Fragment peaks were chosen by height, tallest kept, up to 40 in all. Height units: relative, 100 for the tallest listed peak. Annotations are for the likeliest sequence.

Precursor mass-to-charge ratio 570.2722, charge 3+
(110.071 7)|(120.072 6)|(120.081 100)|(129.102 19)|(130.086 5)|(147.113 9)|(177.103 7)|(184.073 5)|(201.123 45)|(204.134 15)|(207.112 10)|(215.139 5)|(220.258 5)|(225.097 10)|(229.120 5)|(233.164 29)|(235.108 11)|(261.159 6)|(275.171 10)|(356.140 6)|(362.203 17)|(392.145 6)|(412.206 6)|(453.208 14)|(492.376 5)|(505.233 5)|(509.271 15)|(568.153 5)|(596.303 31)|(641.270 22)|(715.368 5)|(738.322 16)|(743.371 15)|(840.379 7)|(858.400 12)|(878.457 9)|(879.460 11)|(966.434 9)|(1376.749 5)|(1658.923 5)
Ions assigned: [(147.113, "y1"), (204.134, "y2"), (275.171, "y3"), (362.203, "y4"), (509.271, "y5"), (596.303, "y6"), (743.371, "y7"), (858.400, "y8"), (229.120, "b2"), (453.208, "b4"), (641.270, "b6"), (738.322, "b7"), (966.434, "b9"), (129.102, "y1-H2O"), (130.086, "y1-NH3"), (840.379, "y8-H2O"), (201.123, "a2"), (207.112, "internal-FS-CO"), (225.097, "internal-SH"), (235.108, "internal-FS"), (356.140, "internal-SHM"), (110.071, "imm(H)"), (120.081, "imm(F)")]
Peptide: DISHMGPLDFSFSAGK, almost certain
PTMs: none
Molecular formula: C76H113N19O24S
Monoisotopic mass: 1707.7927 Da
Precursor error: +1.2 ppm
Bonds covered: 12 of 15
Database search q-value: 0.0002
Source protein: Zinc finger and SCAN domain-containing protein 10 (Zscan10, Q3URR7)
Protein's organism: Mus musculus
Order not shown by the fragments: D1-I2, S3-H4, M5-G6

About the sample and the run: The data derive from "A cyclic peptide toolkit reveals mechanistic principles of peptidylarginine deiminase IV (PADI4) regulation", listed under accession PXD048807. Sampled organism(s): Mus musculus. Conditions of this sample: strain: E14 mouse embryonic stem cells; material: cell lysate; genotype: stable expression of human PADI4; extract: cyclic peptide pull-down. The protein sample was treated with trypsin for digestion. The instrument was Q Exactive, and the fragmentation method was HCD.